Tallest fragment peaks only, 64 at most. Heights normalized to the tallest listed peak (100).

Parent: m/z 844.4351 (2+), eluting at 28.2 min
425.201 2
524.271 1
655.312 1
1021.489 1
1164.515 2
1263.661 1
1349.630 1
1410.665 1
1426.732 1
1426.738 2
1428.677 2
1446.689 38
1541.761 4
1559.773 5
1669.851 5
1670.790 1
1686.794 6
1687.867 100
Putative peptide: KLPGKGWEHMVYDK
Estimated probability: 0.99
Precursor mass error: +0.3 ppm; Backbone bonds with an ion: 9 of 13; Neutral mass: 1686.856 Da
Annotation: {"y3": 425.201, "y4": 524.271, "y5": 655.312, "y9": 1164.515, "b11": 1263.661, "y11": 1349.630, "b12": 1426.732, "y12-H2O": 1428.677, "y12": 1446.689, "b13": 1541.761, "y13": 1559.773, "p": 1687.867}

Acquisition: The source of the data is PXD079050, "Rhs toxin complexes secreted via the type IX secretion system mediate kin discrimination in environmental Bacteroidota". The sample was taken from Chryseobacterium nematophagum. Recorded for this sample: material: culture supernatant (secreted proteins); genotype: wild type; time: overnight culture; extract: TCA precipitation. Peptides were generated by digestion with trypsin. Source instrument: timsTOF HT.